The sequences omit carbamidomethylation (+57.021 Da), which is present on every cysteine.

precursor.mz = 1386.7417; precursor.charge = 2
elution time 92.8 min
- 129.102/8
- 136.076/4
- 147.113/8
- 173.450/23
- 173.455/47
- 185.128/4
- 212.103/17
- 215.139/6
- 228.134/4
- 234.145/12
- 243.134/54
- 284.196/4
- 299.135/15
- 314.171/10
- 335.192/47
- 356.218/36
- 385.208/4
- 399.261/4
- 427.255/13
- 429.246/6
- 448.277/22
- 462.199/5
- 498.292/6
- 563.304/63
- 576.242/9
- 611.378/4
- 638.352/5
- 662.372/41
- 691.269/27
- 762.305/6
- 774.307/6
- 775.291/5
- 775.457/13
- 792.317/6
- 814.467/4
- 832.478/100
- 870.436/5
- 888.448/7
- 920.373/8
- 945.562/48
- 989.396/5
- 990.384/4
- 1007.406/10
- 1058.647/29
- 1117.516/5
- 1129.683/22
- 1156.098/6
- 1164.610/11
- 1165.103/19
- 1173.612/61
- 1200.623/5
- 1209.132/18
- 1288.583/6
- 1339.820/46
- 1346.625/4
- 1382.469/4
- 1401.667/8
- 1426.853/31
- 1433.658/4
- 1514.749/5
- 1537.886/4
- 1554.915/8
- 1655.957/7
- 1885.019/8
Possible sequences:
1) LEIAPNSYNDTQSPLALIGLVDITSK (0.99)
Modifications: none; Calculated mass: 2771.4593 Da; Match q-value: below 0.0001; Organism: Sulfurospirillum multivorans; Observed mass: 2771.469 Da
Assignments:
| m/z | ion |
|---|---|
| 129.102 | y(1)-H2O |
| 136.076 | Imm-Y |
| 147.113 | y(1) |
| 185.128 | internal IA |
| 212.103 | internal PN |
| 215.139 | a(2) |
| 234.145 | y(2) |
| 243.134 | b(2) |
| 284.196 | internal LIG |
| 299.135 | internal PNS |
| 314.171 | internal EIA |
| 335.192 | y(3) |
| 356.218 | b(3) |
| 385.208 | internal GLVD |
| 399.261 | a(4) |
| 427.255 | b(4) |
| 448.277 | y(4) |
| 462.199 | internal PNSY |
| 563.304 | y(5) |
| 576.242 | internal PNSYN |
| 638.352 | b(6) |
| 662.372 | y(6) |
| 691.269 | internal PNSYND |
| 775.457 | y(7) |
| 814.467 | y(8)-H2O |
| 832.478 | y(8) |
| 870.436 | b(8)-H2O |
| 888.448 | b(8) |
| 945.562 | y(9) |
| 1058.647 | y(10) |
| 1117.516 | b(10) |
| 1129.683 | y(11) |
| 1164.610 | y(22)-H2O++ |
| 1165.103 | y(22)-NH3++ |
| 1173.612 | y(22)++ |
| 1200.623 | y(23)-NH3++ |
| 1209.132 | y(23)++ |
| 1339.820 | y(13) |
| 1346.625 | b(12) |
| 1426.853 | y(14) |
| 1433.658 | b(13) |
| 1537.886 | y(15)-NH3 |
| 1554.915 | y(15) |
| 1655.957 | y(16) |
| 1885.019 | y(18) |

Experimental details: The study covers Sulfurospirillum multivorans and Sulfurospirillum cavolei NBRC 109482. Experimental condition: material: cells; extract: crude extract, short SDS gel cleanup. Protease used: trypsin. Spectra were acquired by HCD fragmentation; the instrument was Orbitrap Fusion.